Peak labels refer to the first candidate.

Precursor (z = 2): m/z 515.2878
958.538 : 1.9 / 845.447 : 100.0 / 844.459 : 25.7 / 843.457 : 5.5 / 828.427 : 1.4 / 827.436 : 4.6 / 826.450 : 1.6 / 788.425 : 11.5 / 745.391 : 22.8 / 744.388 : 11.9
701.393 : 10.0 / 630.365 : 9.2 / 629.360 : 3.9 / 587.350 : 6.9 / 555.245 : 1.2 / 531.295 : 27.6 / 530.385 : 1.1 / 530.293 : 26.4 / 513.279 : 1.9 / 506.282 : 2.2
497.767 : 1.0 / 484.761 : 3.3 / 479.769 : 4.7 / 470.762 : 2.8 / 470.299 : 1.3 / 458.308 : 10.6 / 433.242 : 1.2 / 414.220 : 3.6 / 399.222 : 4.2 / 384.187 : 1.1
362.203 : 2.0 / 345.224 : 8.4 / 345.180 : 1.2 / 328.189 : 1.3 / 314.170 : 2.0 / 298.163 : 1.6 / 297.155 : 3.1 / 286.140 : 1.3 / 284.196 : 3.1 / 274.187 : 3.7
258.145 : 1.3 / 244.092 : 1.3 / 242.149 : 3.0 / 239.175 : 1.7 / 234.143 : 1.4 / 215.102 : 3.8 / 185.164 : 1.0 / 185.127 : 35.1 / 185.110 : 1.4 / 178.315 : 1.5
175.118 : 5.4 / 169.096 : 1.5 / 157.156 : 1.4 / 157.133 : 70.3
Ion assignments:
* 175.12 = y(1) +R
* 274.19 = y(2) +V
* 345.22 = y(3) +A
* 458.31 = y(4) +L
* 587.35 = y(5) +E
* 701.39 = y(6) +N
* 788.43 = y(7) +S
* 845.45 = y(8) +G
* 958.54 = y(9) +L
* 479.77 = y(9)(2+)
* 185.13 = b(2) +AL
* 242.15 = b(3) +G
* 827.44 = y(8)-H2O
* 828.43 = y(8)-NH3
* 414.22 = y(8)-H2O(2+)
* 470.76 = y(9)-H2O(2+)
* 555.25 = b(6)-NH3
* 157.13 = a(2)
* 506.28 = precursor-H2O(2+)
* 244.09 = int(NE)
* 258.15 = int(LGS)
* 314.17 = int(ELA)
Peptide matches:
#1 ALGSNELAVR: firm, 99%
Modified residues: none
Calculated mass: 1028.5615 Da
Bonds covered: 9 of 9
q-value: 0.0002
Stretches of unproven order: none
Further peaks fit a co-eluting peptide: ALVDVPAQSK (2+, m/z 514.29): y(2) 234.14, b(3) 284.20, y(3) 362.20, b(4) 399.22, y(4) 433.24, y(5) 530.29, y(6) 629.36, y(7) 744.39, y(8) 843.46

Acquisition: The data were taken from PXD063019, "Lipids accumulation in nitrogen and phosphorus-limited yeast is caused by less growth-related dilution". Species in the dataset: Yarrowia lipolytica and Rhodotorula toruloides. Sample conditions: strain: IFO0880; material: cells; method: label-free data-dependent acquisition, Orbitrap Fusion Lumos. For digestion, trypsin was used. Spectra were acquired by HCD fragmentation.